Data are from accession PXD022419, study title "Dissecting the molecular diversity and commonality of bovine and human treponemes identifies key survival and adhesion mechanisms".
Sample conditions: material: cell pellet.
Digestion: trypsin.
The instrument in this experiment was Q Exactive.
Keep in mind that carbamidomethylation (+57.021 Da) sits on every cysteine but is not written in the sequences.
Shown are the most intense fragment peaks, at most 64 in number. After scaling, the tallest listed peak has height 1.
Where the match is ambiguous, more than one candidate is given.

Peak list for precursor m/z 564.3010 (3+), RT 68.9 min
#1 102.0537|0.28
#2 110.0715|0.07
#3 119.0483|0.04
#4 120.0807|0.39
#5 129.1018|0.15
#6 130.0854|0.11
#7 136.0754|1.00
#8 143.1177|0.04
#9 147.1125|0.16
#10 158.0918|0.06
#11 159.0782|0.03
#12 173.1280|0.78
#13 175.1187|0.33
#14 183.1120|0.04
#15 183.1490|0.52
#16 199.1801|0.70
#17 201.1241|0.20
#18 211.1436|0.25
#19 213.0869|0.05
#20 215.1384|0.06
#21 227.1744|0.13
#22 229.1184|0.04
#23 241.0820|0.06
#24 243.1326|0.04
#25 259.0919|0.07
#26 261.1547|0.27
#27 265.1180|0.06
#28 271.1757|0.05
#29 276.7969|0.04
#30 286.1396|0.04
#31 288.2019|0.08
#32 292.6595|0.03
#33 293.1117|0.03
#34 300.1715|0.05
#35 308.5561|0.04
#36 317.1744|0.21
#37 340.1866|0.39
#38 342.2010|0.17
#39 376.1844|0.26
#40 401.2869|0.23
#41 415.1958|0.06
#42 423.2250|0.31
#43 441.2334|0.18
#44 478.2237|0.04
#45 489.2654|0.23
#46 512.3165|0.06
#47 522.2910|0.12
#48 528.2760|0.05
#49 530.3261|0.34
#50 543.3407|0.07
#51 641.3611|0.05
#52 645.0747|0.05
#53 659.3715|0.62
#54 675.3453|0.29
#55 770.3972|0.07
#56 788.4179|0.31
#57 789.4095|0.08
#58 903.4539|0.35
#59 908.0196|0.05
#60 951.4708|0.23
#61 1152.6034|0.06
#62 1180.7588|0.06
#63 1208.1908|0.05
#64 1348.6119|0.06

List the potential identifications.
SLPIETVYEEELIR [0.99]

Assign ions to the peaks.
102.0537	imm. E
136.0754	imm. Y
158.0918	y1-NH3
173.1280	a2
175.1187	y1
183.1120	b2-H2O
183.1490	LP-CO internal
199.1801	LI-CO internal
201.1241	b2
211.1436	LP internal
215.1384	IE-CO internal
227.1744	LI internal
241.0820	EE-H2O internal
243.1326	IE internal
259.0919	EE internal
265.1180	YE-CO internal
271.1757	y2-NH3
288.2019	y2
293.1117	YE internal
340.1866	PIE internal
401.2869	y3
441.2334	PIET internal
512.3165	y4-H2O
522.2910	b5-H2O
530.3261	y4
641.3611	b6
659.3715	y5
770.3972	y6-H2O
788.4179	y6
951.4708	y7

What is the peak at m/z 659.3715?
m/z 659.3715 is y5: the last 5 residues (EELIR), charge 1+.

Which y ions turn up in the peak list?
y1, y2, y3, y4, y5, y6 and y7.

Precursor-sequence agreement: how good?
Expected m/z 564.3014; deviation -0.8 ppm.